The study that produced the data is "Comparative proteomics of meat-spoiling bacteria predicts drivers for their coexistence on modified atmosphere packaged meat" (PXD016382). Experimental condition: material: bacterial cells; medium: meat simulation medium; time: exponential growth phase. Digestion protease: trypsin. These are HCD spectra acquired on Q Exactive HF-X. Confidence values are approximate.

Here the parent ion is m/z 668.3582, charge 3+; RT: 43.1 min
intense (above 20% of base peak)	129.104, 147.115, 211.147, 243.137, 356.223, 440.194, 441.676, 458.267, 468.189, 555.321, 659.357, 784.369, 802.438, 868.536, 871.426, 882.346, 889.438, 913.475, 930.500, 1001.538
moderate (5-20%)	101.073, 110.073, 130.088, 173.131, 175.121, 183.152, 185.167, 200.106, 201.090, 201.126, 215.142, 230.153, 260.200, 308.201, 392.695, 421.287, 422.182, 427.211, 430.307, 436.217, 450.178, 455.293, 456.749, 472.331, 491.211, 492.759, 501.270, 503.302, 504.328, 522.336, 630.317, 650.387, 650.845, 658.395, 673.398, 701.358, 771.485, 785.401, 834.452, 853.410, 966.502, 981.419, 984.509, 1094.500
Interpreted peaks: 147.115 y1, 260.200 y2, 430.307 y4, 673.398 y6, 802.438 y7, 930.500 y8, 1001.538 y9, 230.153 b2, 501.270 b5, 630.317 b6, 701.358 b7, 889.438 b9, 129.104 y1-H2O, 130.088 y1-NH3, 913.475 y8-NH3, 456.749 y8-H2O²⁺, 871.426 b9-H2O, 436.217 b9-H2O²⁺, 984.509 b10-H2O, 492.759 b10-H2O²⁺, 101.073 imm. Q
Best match: TKAEAEATSLAQENEGLIK 99%
Modified residues: none | Molecular formula: C84H143N23O33 | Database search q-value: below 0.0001